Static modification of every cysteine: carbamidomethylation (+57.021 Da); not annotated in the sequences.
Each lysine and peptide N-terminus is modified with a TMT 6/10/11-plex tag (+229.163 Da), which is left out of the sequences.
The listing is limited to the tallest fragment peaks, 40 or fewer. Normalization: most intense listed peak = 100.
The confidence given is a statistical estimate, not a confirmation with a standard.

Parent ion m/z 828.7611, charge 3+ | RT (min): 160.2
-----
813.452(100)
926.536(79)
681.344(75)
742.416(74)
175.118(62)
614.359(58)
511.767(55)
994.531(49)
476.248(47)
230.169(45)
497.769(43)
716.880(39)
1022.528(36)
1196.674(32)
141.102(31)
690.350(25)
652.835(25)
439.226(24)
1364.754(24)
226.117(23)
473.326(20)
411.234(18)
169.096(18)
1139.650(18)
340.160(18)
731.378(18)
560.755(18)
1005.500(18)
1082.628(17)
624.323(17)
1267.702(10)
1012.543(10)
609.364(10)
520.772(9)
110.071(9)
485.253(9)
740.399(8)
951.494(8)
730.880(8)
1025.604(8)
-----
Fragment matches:
813.452 → y9+
926.536 → y10+
681.344 → b16-H3PO4++
742.416 → y8+
175.118 → y1+
614.359 → y6+
511.767 → b11-H3PO4++
476.248 → b10-H3PO4++
230.169 → intact tag
1022.528 → b11-H3PO4+
1196.674 → y14+
141.102 → AP-CO internal
652.835 → b15-H3PO4++
439.226 → PAGGGV internal
1364.754 → y16+
226.117 → GAP internal
169.096 → AP internal
1139.650 → y13+
340.160 → PAGGG internal
560.755 → b11++
1082.628 → y12+
624.323 → b14-H3PO4++
1267.702 → y15+
609.364 → b4-H3PO4+
951.494 → b10-H3PO4+
730.880 → b17-H3PO4++
1025.604 → y11+
Top hit: RGPS(ph)GGGGGGAPAGGGVLAGAPASALR (99%)
PTMs: phosphorylation on S4
Matched intensity: 77%
Bonds covered: 11 of 26
Source protein: Nephrocystin 3-like N-terminal domain-containing protein (CHLRE_10g465650v5, A0A2K3DC79)
Protein positions: 275-301
Order taken from the database: R1-A11, G20-A21, P22-L26

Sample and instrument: Taxon: Chlamydomonas reinhardtii. Sample details: method: TMT 6-plex, Q Exactive Plus. The protease here was trypsin. These are HCD spectra.